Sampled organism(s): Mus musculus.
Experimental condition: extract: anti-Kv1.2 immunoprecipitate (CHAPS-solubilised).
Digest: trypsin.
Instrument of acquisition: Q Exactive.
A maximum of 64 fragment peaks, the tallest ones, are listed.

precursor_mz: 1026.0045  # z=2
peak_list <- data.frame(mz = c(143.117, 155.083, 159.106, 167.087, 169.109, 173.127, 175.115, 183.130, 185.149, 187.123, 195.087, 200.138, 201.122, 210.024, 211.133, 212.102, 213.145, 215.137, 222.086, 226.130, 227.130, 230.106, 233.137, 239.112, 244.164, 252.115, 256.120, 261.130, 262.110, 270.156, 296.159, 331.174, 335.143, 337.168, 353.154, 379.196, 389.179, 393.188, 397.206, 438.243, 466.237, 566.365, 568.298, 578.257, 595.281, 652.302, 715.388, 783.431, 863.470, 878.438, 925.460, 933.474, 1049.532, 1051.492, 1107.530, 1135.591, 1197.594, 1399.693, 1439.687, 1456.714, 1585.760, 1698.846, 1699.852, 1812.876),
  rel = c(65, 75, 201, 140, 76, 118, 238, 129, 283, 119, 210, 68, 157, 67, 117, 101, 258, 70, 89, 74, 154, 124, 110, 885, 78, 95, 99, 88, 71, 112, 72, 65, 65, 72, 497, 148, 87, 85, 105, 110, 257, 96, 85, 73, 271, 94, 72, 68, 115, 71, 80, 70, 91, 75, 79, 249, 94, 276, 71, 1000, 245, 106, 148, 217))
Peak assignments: y1+ 175.115, b2+ 239.112, b3-H2O+ 335.143, b3+ 353.154, a4+ 438.243, b4+ 466.237, b5-NH3+ 578.257, b5+ 595.281, y7+ 863.470, y8+ 1049.532, y11-NH3+ 1439.687, y11+ 1456.714, y12+ 1585.760, y13+ 1698.846, y13+ isotope 1699.852, y14+ 1812.876
Proposed sequence: THNLEPYFE[+57.0215]SFINNLR
Estimated confidence: 40%
Other possibilities: nothing close
Measured neutral mass: 2049.994 Da